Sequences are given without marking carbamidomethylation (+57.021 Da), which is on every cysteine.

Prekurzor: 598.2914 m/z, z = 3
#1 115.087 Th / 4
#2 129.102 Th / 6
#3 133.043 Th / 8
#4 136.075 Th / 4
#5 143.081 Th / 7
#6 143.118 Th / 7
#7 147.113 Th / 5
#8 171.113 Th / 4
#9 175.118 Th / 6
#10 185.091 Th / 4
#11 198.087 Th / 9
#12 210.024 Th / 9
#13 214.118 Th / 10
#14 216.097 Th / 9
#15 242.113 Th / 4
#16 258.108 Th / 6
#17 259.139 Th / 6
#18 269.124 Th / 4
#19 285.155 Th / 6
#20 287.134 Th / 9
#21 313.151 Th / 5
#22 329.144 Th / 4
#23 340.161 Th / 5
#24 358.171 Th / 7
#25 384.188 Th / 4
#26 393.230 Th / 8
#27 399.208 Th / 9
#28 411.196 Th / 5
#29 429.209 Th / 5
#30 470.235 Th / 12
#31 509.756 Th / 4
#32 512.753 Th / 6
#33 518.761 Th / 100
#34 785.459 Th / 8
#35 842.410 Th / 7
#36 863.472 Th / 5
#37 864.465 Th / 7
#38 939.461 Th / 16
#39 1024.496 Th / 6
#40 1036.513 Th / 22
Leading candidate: ASGAAAAAADPPGSALDHSR [90%]
Modifications: none
Molecular formula: C73H117N25O28
Explained intensity: 77%
Bonds covered: 9 of 19
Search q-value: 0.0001
Protein: non-specific serine/threonine protein kinase (AXG93_3444s1000, A0A176VZE2)
Position in protein: 220-239
Observed mass: 1791.852 Da
Stretches of unproven order: A1-G3, A7-D10, G13-D17, H18-S19
Interpreted peaks: 115.087 = int. AA-CO, 143.081 = int. AA, 175.118 = y1, 198.087 = b3-H2O, 214.118 = int. AAA, 216.097 = b3, 242.113 = int. PGS, 258.108 = int. AAD, 259.139 = a4, 269.124 = b4-H2O, 285.155 = int. AAAA, 287.134 = b4, 313.151 = int. PGSA, 329.144 = int. AAAD, 340.161 = b5-H2O, 358.171 = b5, 384.188 = y7-H2O 2+, 399.208 = y3, 411.196 = b6-H2O, 429.209 = b6, 470.235 = y9 2+, 509.756 = y10-H2O 2+, 518.761 = y10 2+, 842.410 = y8, 939.461 = y9, 1036.513 = y10

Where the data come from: This one is from Marchantia polymorpha. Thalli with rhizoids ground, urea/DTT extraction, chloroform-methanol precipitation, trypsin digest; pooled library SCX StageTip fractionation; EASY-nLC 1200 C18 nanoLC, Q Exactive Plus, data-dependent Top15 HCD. Sample details: run type: fraction series; material: thallus with rhizoids; pooled conditions: Tak-1, Tak-2, Mpfer-1, Mpmri-1; extract: strong cation exchange fractionation; fraction: SCX fraction 5. Digestion enzyme: trypsin. MS2 spectra: HCD, acquired on Q Exactive Plus.